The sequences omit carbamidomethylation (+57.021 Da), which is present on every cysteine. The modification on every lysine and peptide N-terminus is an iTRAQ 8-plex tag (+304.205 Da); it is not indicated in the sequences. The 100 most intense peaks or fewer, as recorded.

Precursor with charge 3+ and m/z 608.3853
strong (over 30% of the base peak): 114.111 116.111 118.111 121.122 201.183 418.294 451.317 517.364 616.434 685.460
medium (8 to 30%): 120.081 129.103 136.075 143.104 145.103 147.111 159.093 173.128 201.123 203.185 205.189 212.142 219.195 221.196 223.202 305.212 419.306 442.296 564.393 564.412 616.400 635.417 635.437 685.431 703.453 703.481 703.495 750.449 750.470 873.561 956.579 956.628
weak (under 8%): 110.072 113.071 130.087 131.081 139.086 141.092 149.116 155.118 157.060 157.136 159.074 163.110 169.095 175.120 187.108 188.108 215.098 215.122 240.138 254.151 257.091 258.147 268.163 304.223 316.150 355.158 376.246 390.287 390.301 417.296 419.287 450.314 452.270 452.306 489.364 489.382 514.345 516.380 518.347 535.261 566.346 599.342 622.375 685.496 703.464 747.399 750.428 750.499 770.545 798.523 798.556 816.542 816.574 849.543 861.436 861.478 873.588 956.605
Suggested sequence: LVVSLGTVDALK (0.99)
Formula: C69[13C]14H147N19[15N]2O23; Precursor error: -2.7 ppm; Explained intensity: 54%; Bond coverage: 11 of 11; Residues whose order the peaks leave open: none
Peak annotations: 451.317 y1, 564.393 y2, 635.437 y3, 750.470 y4, 849.543 y5, 418.294 b1, 517.364 b2, 616.434 b3, 703.464 b4, 816.542 b5, 873.561 b6, 685.460 b4-H2O, 798.523 b5-H2O, 956.605 b7-H2O, 390.301 a1, 489.364 a2, 131.081 internal GT-CO, 159.074 internal GT, 169.095 internal VS-H2O, 173.128 internal SL-CO, 187.108 internal VS, 201.123 internal SL, 316.150 internal TVD, 305.212 intact tag, 114.111 reporter ion, 116.111 reporter ion, 118.111 reporter ion, 121.122 reporter ion

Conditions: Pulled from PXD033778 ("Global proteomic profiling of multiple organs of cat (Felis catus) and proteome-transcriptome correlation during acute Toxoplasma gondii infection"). The sample analysed here came from Felis catus. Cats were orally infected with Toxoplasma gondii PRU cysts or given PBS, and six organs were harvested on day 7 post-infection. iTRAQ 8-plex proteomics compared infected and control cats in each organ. Conditions of this sample: time: 7 days post-infection. The protease here was trypsin. The instrument in this experiment was TripleTOF 5600.